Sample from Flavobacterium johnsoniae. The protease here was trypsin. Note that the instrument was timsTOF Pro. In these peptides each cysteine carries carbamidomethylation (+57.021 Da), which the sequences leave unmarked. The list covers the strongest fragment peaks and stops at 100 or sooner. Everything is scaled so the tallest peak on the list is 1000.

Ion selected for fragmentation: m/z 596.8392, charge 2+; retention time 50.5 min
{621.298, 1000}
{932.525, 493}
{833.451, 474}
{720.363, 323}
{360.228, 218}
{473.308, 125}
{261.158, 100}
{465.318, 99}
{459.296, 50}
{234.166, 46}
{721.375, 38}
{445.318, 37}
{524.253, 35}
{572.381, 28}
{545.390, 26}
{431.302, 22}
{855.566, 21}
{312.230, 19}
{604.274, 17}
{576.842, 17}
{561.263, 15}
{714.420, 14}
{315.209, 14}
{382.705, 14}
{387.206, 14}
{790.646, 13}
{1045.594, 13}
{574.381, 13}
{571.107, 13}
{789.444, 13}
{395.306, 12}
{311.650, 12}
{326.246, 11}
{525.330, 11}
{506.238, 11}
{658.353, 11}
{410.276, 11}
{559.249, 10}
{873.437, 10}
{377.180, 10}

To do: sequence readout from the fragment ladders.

The neutral mass of the precursor (m/z 596.8392, 2+) is 1191.664 Da.

y ions read from the C-terminal end; the starting point is water plus a proton (19.018):
y 377.180: +358.162 = a gap, not read here
y 524.253: +147.073 = F
y 621.298: +97.045 = P
y 720.363: +99.065 = V
y 833.451: +113.088 = L/I
y 932.525: +99.074 = V
y 1045.594: +113.069 = L/I
Step from the last y ion to MH+: 147.08 = F

b ladder (N-terminus first), start = proton (1.007):
b2 261.158: +260.151 = a gap consistent with F + L/I
b3 360.228: +99.070 = V
b4 473.308: +113.080 = L/I
b5 572.381: +99.073 = V

Together the steps give FLVLVPF<gap 358.162>, with each open stretch written as its mass. L = Leu or Ile.

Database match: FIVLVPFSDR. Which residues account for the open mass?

358.162: SDR, 358.160 by calculation
Total: 1191.665 Da calculated, 1191.664 Da from the precursor.

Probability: 99%
Fragment assignments:
261.158	b2
312.230	internal VLV
326.246	internal IVL
360.228	b3
377.180	y3
445.318	a4
473.308	b4
506.238	y4-H2O
524.253	y4
572.381	b5
604.274	y5-NH3
621.298	y5
720.363	y6
833.451	y7
932.525	y8
1045.594	y9